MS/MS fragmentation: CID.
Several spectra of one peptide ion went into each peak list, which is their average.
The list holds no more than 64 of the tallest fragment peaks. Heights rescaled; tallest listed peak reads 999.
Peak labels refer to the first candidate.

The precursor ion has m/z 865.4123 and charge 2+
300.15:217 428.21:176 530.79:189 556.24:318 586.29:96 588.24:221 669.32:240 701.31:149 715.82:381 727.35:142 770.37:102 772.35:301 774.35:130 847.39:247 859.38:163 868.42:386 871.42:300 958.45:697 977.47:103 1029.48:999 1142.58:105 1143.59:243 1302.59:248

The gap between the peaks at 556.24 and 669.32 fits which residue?
The peaks are 113.08 apart, matching leucine or isoleucine (L/I) with residue mass 113.08.

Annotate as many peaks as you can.
y4 556.24 | y5 669.32 | y6 770.37 | y7 871.42 | y8 958.45 | y9 1029.48 | y11 1302.59 | y12 2+ 715.82 | b3 300.15 | b5 588.24 | b6 701.31 | b7 772.35 | b8 859.38

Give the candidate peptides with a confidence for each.
GELQC[+57.0215]IASTTLDEHR, 99%

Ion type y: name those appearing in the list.
y4, y5, y6, y7, y8, y9, y11 and y12.